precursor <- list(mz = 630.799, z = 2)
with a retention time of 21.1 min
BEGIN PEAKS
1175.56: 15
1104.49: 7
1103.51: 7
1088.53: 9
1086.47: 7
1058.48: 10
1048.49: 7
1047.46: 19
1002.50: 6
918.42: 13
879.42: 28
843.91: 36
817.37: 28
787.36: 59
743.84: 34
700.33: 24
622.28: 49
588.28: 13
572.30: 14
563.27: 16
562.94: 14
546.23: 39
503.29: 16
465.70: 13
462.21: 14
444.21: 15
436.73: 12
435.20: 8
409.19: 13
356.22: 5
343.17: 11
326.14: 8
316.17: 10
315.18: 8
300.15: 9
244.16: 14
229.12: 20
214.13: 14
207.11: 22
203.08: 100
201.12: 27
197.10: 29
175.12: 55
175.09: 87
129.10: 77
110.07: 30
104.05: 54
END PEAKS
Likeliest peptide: GRETPHMNYR
Match confidence: confident, 99%
Chemical formula: C52H81N19O16S | Calculated monoisotopic mass: 1259.5829 Da | Matched intensity: 34% | Backbone bonds with an ion: 5 of 9 | Protein's organism: Mus musculus | Precursor neutral mass: 1259.583 Da | Residues whose order the peaks leave open: G1-R2, P5-N8
Fragment assignments:
  175.12 y1
  817.37 y6
  409.19 y6^2
  918.42 y7
  1047.46 y8
  214.13 b2
  343.17 b3
  444.21 b4
  462.21 b8^2
  1086.47 b9
  435.20 y3-NH3
  197.10 b2-NH3
  326.14 b3-NH3
  315.18 a3
  1058.48 a9
  622.28 p-NH3^2
  104.05 imm M
  110.07 imm H
Further peaks fit a co-eluting peptide: MALSSSHSSEGRSPPSSGK/3 at m/z 630.30, with b2 203.08, b3 316.17, y6 572.30, y11 1088.53, y12 1175.56

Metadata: Sample: Mus musculus. Sample details: material: nuclear extract; extract: GFP-trap immunoprecipitate. Protease used: trypsin. Measured on Q Exactive HF-X (HCD).